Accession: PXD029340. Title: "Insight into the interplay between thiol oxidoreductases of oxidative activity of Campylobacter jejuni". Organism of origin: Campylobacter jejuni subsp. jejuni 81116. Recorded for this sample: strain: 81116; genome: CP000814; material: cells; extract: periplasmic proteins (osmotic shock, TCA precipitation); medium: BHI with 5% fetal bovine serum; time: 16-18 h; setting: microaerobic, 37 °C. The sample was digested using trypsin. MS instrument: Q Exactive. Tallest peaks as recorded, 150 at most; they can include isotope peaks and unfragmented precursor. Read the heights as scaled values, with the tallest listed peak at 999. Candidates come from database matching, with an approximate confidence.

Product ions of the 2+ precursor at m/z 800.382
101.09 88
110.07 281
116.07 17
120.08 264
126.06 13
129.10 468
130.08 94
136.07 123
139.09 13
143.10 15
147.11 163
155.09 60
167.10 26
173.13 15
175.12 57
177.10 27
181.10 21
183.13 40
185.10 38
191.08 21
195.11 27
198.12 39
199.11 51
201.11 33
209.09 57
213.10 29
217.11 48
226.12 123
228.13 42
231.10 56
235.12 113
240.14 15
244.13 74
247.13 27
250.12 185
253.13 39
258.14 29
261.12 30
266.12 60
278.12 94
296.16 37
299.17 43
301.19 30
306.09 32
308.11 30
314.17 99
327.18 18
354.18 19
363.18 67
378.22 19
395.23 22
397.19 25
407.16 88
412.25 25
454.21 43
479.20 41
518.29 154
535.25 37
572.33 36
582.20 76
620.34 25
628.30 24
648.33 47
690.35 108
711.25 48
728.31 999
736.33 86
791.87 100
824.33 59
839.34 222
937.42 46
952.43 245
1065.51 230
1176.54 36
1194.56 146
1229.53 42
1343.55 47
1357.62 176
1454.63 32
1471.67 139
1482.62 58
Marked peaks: 147.11 y1 +K, 690.35 y6, 839.34 y7 +C(+45.99), 952.43 y8 +L, 1065.51 y9 +L, 1194.56 y10 +E, 1357.62 y11 +Y, 1471.67 y12 +N, 736.33 y12^2+, 535.25 b4, 648.33 b5 +L, 129.10 y1-H2O, 1176.54 y10-H2O, 1454.63 y12-NH3, 378.22 a3, 620.34 a5, 791.87 precursor-NH3^2+, 136.07 imm(Y)
Leading candidate: KNYELLC(+45.99)GDNTRK
Certainty: firm, 99%
Molecular formula: C66H110N20O22S2
Backbone bonds with an ion: 8 of 12
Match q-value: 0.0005
Observed mass: 1598.749 Da